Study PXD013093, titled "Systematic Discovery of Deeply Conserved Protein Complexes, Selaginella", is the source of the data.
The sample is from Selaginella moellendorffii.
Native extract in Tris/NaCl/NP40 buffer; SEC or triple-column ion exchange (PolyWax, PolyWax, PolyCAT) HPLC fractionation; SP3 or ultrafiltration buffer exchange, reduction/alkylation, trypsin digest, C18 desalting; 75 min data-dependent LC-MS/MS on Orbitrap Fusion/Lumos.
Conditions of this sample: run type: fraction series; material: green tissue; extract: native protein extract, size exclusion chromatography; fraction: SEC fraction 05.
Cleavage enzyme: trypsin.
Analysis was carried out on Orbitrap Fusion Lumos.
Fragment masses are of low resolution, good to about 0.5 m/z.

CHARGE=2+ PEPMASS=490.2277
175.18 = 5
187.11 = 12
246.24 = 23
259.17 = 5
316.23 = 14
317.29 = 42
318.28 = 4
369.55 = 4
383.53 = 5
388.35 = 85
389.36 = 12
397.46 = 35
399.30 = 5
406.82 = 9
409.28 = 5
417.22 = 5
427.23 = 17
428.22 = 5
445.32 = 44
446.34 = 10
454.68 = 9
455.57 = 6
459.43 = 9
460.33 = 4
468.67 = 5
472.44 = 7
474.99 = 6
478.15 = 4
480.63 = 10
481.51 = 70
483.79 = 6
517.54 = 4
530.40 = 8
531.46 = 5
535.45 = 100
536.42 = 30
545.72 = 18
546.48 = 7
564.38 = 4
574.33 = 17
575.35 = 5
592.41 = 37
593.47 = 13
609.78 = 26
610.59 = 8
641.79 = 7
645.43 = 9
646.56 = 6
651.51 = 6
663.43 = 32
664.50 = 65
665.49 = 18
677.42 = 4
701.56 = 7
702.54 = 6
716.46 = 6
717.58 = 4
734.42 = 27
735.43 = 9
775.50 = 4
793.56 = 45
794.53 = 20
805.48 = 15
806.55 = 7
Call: ADEEFAAAR
Certainty: 0.99
Formula: C41H62N12O16
Calculated mass: 978.4407 Da
Precursor mass error: +0.2 ppm
Backbone bonds with an ion: 7 of 8
Protein match: Uncharacterized protein (SELMODRAFT_233415, D8S8T4)
Protein positions: 123-131
Measured neutral mass: 978.441 Da
Identified fragments:
175.18 = 5 "y1"
187.11 = 12 "b2"
246.24 = 23 "y2"
259.17 = 5 "unassigned"
316.23 = 14 "b3"
317.29 = 42 "y3"
318.28 = 4 "unassigned"
369.55 = 4 "unassigned"
383.53 = 5 "unassigned"
388.35 = 85 "y4"
389.36 = 12 "y4 iso1"
397.46 = 35 "y7++"
399.30 = 5 "unassigned"
406.82 = 9 "unassigned"
409.28 = 5 "unassigned"
417.22 = 5 "unassigned"
427.23 = 17 "b4-H2O"
428.22 = 5 "b4-H2O iso1"
445.32 = 44 "b4"
446.34 = 10 "b4 iso1"
454.68 = 9 "unassigned"
455.57 = 6 "unassigned"
459.43 = 9 "unassigned"
460.33 = 4 "unassigned"
468.67 = 5 "unassigned"
472.44 = 7 "unassigned"
474.99 = 6 "unassigned"
478.15 = 4 "unassigned"
480.63 = 10 "unassigned"
481.51 = 70 "precursor-H2O++"
483.79 = 6 "unassigned"
517.54 = 4 "unassigned"
530.40 = 8 "unassigned"
531.46 = 5 "unassigned"
535.45 = 100 "y5"
536.42 = 30 "y5 iso1"
545.72 = 18 "unassigned"
546.48 = 7 "unassigned"
564.38 = 4 "a5"
574.33 = 17 "b5-H2O"
575.35 = 5 "b5-H2O iso1"
592.41 = 37 "b5"
593.47 = 13 "b5 iso1"
609.78 = 26 "unassigned"
610.59 = 8 "unassigned"
641.79 = 7 "unassigned"
645.43 = 9 "b6-H2O"
646.56 = 6 "unassigned"
651.51 = 6 "unassigned"
663.43 = 32 "b6"
664.50 = 65 "y6"
665.49 = 18 "y6 iso1"
677.42 = 4 "unassigned"
701.56 = 7 "unassigned"
702.54 = 6 "unassigned"
716.46 = 6 "b7-H2O"
717.58 = 4 "b7-H2O iso1"
734.42 = 27 "b7"
735.43 = 9 "b7 iso1"
775.50 = 4 "y7-H2O"
793.56 = 45 "y7"
794.53 = 20 "y7 iso1"
805.48 = 15 "b8"
806.55 = 7 "b8 iso1"